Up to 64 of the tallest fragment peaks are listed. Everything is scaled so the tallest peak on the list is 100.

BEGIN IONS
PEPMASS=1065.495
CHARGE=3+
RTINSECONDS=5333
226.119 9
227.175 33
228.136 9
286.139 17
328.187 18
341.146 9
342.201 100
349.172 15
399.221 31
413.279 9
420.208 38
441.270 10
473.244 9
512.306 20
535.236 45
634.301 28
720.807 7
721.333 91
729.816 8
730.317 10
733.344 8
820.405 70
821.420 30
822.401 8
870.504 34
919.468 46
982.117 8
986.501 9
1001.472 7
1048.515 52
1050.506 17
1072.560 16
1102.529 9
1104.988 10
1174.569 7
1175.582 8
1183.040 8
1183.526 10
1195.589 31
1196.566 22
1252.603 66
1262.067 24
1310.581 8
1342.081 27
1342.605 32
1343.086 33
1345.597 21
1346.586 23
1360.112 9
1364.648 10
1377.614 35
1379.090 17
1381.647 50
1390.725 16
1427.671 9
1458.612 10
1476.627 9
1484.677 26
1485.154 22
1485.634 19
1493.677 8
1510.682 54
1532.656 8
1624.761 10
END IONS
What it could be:
1. ILDVAC[Carbamidomethyl]GTGVDSTM[Oxidation]LLEEGFEVVSVDASDK plus a sodium ion in place of a proton (+21.982 Da), site not determined (prob. 90%)
Ions assigned: 342.201: b3+, 721.333: y7+, 820.405: y8+, 1252.603: y12+, 1510.682: y14+, 1048.515: y10+, 1381.647: y13+, 919.468: y9+, 535.236: y5+, 420.208: y4+, 1377.614: y26++, 227.175: b2+, 399.221: internal LDVA, 1195.589: y11+, 634.301: y6+, 1342.081: y25++, 1484.677: y28++, 1262.067: y24++, 512.306: b5+, 328.187: internal LDV, 286.139: internal DVA, 349.172: y3+, 441.270: b4+, 1458.612: b14+, 1104.988: y20++, 986.501: b10+, 1183.040: y22++, 1493.677: y14-NH3+

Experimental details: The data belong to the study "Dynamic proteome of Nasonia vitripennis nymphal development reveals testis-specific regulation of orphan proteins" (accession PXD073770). The analysed material came from Nasonia vitripennis. For digestion, trypsin was used. Source instrument: Q Exactive HF.